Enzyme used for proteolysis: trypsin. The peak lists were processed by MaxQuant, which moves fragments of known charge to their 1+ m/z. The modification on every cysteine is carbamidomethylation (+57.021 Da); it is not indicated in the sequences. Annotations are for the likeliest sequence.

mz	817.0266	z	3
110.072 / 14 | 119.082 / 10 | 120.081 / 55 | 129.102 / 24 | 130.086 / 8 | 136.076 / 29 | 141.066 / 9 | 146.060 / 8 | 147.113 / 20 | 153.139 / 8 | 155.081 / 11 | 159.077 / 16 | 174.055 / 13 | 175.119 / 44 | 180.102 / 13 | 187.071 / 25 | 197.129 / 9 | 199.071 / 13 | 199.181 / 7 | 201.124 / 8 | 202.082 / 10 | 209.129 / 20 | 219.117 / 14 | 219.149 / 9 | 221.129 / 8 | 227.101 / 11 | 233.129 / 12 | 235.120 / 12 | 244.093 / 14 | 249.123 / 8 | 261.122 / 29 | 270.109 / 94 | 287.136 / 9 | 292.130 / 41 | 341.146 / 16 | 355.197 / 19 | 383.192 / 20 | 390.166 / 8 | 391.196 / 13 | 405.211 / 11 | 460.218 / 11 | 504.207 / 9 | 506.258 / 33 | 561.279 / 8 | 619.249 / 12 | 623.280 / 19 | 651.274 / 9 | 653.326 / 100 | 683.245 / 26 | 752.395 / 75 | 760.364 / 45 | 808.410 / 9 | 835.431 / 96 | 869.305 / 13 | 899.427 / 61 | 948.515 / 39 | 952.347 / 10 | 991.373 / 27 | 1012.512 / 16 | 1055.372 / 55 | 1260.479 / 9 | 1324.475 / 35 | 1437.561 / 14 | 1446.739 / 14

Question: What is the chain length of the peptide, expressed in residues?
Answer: 22 residues.

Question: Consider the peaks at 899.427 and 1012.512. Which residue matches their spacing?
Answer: The distance between the peaks is 113.085, which fits the residue mass of leucine or isoleucine (L/I), 113.084.

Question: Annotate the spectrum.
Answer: 110.072 = Imm-H | 120.081 = Imm-F | 155.081 = PG internal | 159.077 = a2 | 175.119 = y1 | 187.071 = b2 | 221.129 = FT-CO internal | 227.101 = EP internal | 235.120 = PH internal | 244.093 = b3 | 249.123 = FT internal | 270.109 = PGD internal | 287.136 = y2-NH3 | 341.146 = GEPG internal | 383.192 = PGDL internal | 405.211 = y3 | 506.258 = y4 | 653.326 = y5 | 683.245 = PHM[Oxidation]DGE internal | 752.395 = y6 | 835.431 = y7-CH4SO | 869.305 = b8 | 899.427 = y7 | 948.515 = y8-CH4SO | 991.373 = b10-CH4SO | 1012.512 = y8 | 1055.372 = b10 | 1260.479 = b13-CH4SO | 1324.475 = b13 | 1437.561 = b14

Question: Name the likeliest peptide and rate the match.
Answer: GEGEPHM[Oxidation]DGEPGDLIM[Oxidation]VFTTER 0.99

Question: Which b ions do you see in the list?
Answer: b2, b3, b8, b10, b13 and b14.